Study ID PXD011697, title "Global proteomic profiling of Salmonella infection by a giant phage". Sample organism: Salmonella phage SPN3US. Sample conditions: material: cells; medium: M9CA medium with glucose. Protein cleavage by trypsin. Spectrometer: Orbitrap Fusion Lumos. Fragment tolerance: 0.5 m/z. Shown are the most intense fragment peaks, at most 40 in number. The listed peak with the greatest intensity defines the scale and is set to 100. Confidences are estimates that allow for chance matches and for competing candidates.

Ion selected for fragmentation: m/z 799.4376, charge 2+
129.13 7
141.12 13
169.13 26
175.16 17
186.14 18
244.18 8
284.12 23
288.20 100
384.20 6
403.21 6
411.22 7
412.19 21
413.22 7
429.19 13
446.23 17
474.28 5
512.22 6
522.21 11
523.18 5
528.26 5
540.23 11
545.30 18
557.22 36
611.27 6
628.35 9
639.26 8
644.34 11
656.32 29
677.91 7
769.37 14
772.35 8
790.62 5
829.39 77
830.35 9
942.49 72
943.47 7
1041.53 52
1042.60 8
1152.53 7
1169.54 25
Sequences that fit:
1. GADK(cam)QVIGQVAADLR, 90%
Elemental formula: C67H116N22O23
Error: +1.4 ppm
Bonds covered: 13 of 14
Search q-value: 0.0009
Measured neutral mass: 1596.861 Da
Order not shown by the fragments: G1-A2
Identified fragments:
129.13 7 b2
141.12 13 n/a
169.13 26 n/a
175.16 17 y1
186.14 18 n/a
244.18 8 b3
284.12 23 n/a
288.20 100 y2
384.20 6 n/a
403.21 6 y3
411.22 7 b4-18
412.19 21 b4-17
413.22 7 b4-17 13C
429.19 13 b4
446.23 17 n/a
474.28 5 y4
512.22 6 y10-18^2+
522.21 11 n/a
523.18 5 n/a
528.26 5 y5-17
540.23 11 b5-17
545.30 18 y5
557.22 36 b5
611.27 6 n/a
628.35 9 a6
639.26 8 b6-17
644.34 11 y6
656.32 29 b6
677.91 7 y12^2+
769.37 14 b7
772.35 8 y7
790.62 5 precursor-18^2+
829.39 77 y8
830.35 9 y8 13C
942.49 72 y9
943.47 7 y9 13C
1041.53 52 y10
1042.60 8 y10 13C
1152.53 7 y11-17
1169.54 25 y11